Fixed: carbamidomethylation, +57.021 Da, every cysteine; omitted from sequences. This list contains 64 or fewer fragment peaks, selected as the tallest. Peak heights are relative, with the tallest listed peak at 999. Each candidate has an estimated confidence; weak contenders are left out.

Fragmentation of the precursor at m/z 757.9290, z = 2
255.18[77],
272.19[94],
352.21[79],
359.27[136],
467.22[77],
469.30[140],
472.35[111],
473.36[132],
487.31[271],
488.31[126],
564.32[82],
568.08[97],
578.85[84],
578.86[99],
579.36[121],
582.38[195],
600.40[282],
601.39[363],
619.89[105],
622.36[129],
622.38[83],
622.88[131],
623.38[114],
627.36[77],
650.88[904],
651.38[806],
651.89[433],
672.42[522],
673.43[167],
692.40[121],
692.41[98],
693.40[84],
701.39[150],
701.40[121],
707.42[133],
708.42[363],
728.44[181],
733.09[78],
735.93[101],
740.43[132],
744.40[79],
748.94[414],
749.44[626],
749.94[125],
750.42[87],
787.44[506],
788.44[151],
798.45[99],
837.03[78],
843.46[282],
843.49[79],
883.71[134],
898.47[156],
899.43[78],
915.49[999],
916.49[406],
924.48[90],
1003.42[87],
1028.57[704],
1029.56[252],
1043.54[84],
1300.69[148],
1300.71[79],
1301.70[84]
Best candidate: TIGSKLQDAEIARL (prob. 99%)
Molecular formula: C65H115N19O22 | Cleavages seen: 10 of 13 | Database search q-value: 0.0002 | From protein: Protein S100-A6 (S100A6, P06703) | Taxon: Homo sapiens | Residues the ladder does not order: S4-K5, I11-R13
Peaks accounted for:
255.18 b3-NH3
272.19 b3
359.27 y3 or b4
469.30 b5-H2O
472.35 y4
487.31 b5
578.85 y10++ or b11++
582.38 b6-H2O
600.40 b6
601.39 y5
622.36 y11++
650.88 y12++
672.42 y6
673.43 y6 iso1
692.40 b13++
707.42 y13++
728.44 b7
748.94 parent-H2O++
787.44 y7
788.44 y7 iso1
843.46 b8
898.47 y8-NH3
899.43 y8-NH3 iso1
915.49 y8
916.49 y8 iso1
1028.57 y9
1029.56 y9 iso1
1043.54 b10
1300.69 y12

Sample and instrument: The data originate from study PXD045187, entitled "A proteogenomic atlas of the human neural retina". This sample is of Homo sapiens origin. Proteogenomic atlas of the healthy human neural retina, combining long-read RNA sequencing, whole-genome sequencing and shotgun proteomics to find novel transcript and protein isoforms. Neural retina from three donors without visual impairment was digested with several proteases to maximise coverage and searched against a custom database of predicted novel open reading frames. Digestion enzyme: chymotrypsin. For these measurements the instrument was timsTOF Pro 2. Low-resolution MS/MS; allow 0.5 m/z on fragment masses.